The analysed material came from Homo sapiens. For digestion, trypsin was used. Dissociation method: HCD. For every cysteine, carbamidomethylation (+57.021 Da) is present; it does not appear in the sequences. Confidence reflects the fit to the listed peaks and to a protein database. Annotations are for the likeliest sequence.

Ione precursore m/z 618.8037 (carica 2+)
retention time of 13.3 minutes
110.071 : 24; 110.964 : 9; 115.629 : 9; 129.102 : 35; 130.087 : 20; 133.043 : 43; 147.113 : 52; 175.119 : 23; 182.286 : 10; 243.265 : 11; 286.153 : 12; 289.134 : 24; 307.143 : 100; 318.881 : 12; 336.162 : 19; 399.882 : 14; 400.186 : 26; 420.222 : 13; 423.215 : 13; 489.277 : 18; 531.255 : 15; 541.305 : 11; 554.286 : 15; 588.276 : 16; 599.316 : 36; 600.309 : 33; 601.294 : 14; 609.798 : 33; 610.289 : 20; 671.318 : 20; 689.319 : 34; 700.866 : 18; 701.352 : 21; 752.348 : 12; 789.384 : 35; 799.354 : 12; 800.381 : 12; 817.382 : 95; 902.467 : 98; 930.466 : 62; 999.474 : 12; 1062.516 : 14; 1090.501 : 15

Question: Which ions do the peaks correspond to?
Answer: [(147.113, "y1"), (307.143, "y2"), (420.222, "y3"), (554.286, "y10^2"), (286.153, "b2"), (531.255, "b5"), (588.276, "b6"), (689.319, "b7"), (817.382, "b8"), (930.466, "b9"), (1090.501, "b10"), (129.102, "y1-H2O"), (130.087, "y1-NH3"), (289.134, "y2-H2O"), (789.384, "y7-H2O"), (671.318, "b7-H2O"), (336.162, "b7-H2O^2"), (400.186, "b8-H2O^2"), (902.467, "a9"), (609.798, "precursor-H2O^2"), (610.289, "precursor-NH3^2"), (133.043, "imm(C(cam))")]

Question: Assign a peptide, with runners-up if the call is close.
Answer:
1. ERGSTGTQLCK	secure

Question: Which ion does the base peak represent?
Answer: m/z 307.143 represents y2, namely the last 2 residues (CK), charge 1+.

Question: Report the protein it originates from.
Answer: Interleukin-18-binding protein (IL18BP, O95998), residues 122 to 132.

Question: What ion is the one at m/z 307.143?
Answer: The ion y2 gives the peak at m/z 307.143; it corresponds to the last 2 residues (CK), charge 1+.